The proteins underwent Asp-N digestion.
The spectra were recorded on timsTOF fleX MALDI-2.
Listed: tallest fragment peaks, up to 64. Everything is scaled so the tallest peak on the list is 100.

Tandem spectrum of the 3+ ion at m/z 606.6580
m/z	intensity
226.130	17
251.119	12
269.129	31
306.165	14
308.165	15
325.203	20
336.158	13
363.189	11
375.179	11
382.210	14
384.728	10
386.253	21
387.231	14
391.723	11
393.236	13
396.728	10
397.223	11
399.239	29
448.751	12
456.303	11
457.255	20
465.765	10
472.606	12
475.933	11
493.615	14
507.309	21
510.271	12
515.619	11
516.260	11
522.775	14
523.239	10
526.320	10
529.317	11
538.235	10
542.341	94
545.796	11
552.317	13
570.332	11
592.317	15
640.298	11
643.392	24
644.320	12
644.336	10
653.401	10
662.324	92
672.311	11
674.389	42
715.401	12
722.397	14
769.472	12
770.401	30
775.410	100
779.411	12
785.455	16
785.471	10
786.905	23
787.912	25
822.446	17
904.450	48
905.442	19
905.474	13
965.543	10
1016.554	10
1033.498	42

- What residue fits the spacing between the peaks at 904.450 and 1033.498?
  The spacing of 129.048 matches glutamate (E), whose residue mass is 129.043.

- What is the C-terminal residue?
  Q (glutamine).

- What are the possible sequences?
  1) DKGRLSKEEIERMVQ (0.99)

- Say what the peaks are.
  662.324 [y5], 775.410 [y6], 904.450 [y7], 1033.498 [y8], 787.912 [y13++], 457.255 [b4], 570.332 [b5], 785.455 [b7], 393.236 [b7++], 786.905 [b13++], 516.260 [y4-NH3], 644.320 [y5-H2O], 779.411 [y13-NH3++], 552.317 [b5-H2O], 448.751 [b8-H2O++], 542.341 [a5]

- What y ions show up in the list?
  y5, y6, y7, y8 and y13.

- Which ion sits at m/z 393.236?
  At m/z 393.236: b7++, corresponding to the first 7 residues (DKGRLSK), charge 2+.

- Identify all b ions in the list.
  b4, b5, b7 and b13.

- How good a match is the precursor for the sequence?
  The error is +3.1 ppm, given a calculated m/z of 606.6561.